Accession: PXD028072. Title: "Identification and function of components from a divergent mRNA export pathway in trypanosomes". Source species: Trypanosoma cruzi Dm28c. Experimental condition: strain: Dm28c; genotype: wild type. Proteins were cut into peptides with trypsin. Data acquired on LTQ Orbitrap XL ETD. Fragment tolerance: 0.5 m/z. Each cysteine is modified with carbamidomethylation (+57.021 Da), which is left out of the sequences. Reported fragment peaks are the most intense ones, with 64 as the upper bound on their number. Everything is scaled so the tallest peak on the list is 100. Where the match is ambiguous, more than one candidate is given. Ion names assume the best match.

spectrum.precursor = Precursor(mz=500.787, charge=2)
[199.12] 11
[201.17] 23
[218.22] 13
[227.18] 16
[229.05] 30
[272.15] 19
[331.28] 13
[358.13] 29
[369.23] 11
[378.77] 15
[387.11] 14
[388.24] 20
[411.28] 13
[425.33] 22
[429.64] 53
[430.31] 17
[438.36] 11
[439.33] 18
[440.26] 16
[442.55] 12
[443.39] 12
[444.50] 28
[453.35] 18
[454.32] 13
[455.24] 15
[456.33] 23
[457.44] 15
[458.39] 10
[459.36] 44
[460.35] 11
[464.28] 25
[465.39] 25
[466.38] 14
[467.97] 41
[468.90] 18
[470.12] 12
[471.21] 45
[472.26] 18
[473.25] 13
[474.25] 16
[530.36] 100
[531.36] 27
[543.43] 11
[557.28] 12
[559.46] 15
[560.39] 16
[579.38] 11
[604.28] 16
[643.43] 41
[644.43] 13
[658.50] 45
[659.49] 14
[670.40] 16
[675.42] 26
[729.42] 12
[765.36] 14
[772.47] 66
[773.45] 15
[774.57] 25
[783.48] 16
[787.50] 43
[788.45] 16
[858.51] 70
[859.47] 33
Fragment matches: 201.17 a(2) or y(2)-NH3; 218.22 y(2); 229.05 b(2); 358.13 b(3); 388.24 y(4); 459.36 y(5); 460.35 y(5) iso1; 471.21 b(4); 472.26 b(4) iso1; 530.36 y(6); 531.36 y(6) iso1; 643.43 y(7); 644.43 y(7) iso1; 772.47 y(8); 773.45 y(8) iso1; 783.48 b(8)
Possible peptides:
  LDELAAAVAK (0.98)
Modified residues: none | Chemical formula: C44H77N11O15 | Monoisotopic mass: 999.5601 Da | Intensity explained: 35% | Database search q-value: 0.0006 | From protein: Transmembrane protein (TCDM_14196, V5B239) | Organism: Trypanosoma cruzi | Neutral mass: 999.559 Da